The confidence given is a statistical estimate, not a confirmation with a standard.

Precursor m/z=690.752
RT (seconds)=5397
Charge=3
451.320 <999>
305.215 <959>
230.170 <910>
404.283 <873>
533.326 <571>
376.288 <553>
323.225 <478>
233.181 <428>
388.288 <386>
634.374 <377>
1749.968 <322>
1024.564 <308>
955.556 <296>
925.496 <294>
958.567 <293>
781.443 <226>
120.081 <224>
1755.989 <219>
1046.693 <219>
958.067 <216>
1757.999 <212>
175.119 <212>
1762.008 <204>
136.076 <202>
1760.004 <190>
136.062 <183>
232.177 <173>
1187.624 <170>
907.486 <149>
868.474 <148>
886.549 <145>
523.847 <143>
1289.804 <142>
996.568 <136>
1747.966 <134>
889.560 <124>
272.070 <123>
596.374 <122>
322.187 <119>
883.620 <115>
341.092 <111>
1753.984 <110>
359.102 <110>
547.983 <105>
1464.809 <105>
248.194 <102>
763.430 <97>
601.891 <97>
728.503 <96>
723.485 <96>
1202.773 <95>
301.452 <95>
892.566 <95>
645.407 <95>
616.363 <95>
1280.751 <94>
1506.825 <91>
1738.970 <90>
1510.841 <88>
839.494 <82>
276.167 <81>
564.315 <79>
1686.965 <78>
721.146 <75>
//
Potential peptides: {"[TMTpro]-VETFSGVYK[TMTpro]K[TMTpro]": "very high"}
Calculated mass: 2069.2343 Da
Share of listed intensity explained: 51%
Taxon: Mus musculus
Neutral mass: 2069.234 Da
Residues whose order the peaks leave open: none
Peak identities: 451.320 -> y1, 305.215 -> whole tag, 404.283 -> b1, 533.326 -> b2, 376.288 -> a1, 634.374 -> b3, 1024.564 -> b7, 925.496 -> b6, 781.443 -> b4, 120.081 -> F immonium, 1046.693 -> y3, 136.076 -> Y immonium, 1187.624 -> b8, 907.486 -> b6-H2O, 868.474 -> b5, 523.847 -> y3++, 1289.804 -> y6, 996.568 -> a7, 596.374 -> int(YK[TMTpro]), 883.620 -> y2, 763.430 -> b4-H2O, 601.891 -> y5++, 1202.773 -> y5, 645.407 -> y6++, 616.363 -> b3-H2O

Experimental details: The sample analysed here came from Mus musculus. Recorded for this sample: run type: fraction series; material: leukemia cells from xenograft; health: CRLF2-rearranged Ph-like B-cell acute lymphoblastic leukemia; treatment: ruxolitinib in vivo; extract: TiO2 phosphopeptide enrichment; mixed channels: ruxolitinib 0, 3, 7, 28, 56 days in two xenograft models; fraction: 20. The peptides result from digestion with trypsin. Peptides were fragmented with HCD and the spectra were recorded on Q Exactive HF.